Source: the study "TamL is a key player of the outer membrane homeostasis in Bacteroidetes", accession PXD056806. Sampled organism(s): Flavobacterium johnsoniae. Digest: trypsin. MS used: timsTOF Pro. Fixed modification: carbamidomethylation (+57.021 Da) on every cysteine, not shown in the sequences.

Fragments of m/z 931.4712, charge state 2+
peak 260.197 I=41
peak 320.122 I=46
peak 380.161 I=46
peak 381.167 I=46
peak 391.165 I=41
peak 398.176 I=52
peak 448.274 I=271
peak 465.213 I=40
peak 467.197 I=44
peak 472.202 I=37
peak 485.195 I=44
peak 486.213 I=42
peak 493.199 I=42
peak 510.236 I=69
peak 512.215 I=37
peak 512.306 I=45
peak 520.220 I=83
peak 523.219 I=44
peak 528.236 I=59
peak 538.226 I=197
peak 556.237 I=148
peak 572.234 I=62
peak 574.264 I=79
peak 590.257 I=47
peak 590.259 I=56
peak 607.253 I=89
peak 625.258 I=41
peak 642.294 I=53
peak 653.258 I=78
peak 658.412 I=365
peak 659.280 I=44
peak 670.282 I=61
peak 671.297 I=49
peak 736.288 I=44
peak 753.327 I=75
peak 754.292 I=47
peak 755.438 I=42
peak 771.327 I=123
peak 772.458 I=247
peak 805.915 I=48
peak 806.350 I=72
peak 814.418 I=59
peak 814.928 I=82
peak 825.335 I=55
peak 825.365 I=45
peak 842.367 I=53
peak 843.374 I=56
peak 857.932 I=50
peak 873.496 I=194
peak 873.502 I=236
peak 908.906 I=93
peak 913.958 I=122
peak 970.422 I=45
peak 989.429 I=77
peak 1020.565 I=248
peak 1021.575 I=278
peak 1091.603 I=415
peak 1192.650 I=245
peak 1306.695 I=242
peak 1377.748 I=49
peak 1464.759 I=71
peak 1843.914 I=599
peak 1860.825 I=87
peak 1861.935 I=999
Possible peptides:
1) FSYSANTAFTNPISTLK | 0.99
Elemental formula: C85H128N20O27
Monoisotopic mass: 1860.9258 Da
Intensity explained: 67%
Bonds covered: 13 of 16
Order taken from the database: P12-I13, S14-T15, L16-K17
Identified fragments: 260.197 y2 | 380.161 b3-H2O | 398.176 b3 | 448.274 y4 | 467.197 b4-H2O | 485.195 b4 | 512.306 int(PISTL) | 538.226 b5-H2O | 556.237 b5 | 653.258 b6-NH3 | 658.412 y6 | 670.282 b6 | 753.327 b7-H2O | 754.292 b7-NH3 | 755.438 y7-NH3 | 771.327 b7 | 772.458 y7 | 805.915 y15-NH3++ | 814.418 y15++ | 825.335 b8-NH3 | 842.367 b8 | 843.374 b8 isotope | 857.932 y16++ | 873.502 y8 | 989.429 b9 | 1020.565 y9 | 1021.575 y9 isotope | 1091.603 y10 | 1192.650 y11 | 1306.695 y12 | 1377.748 y13 | 1464.759 y14 | 1861.935 precursor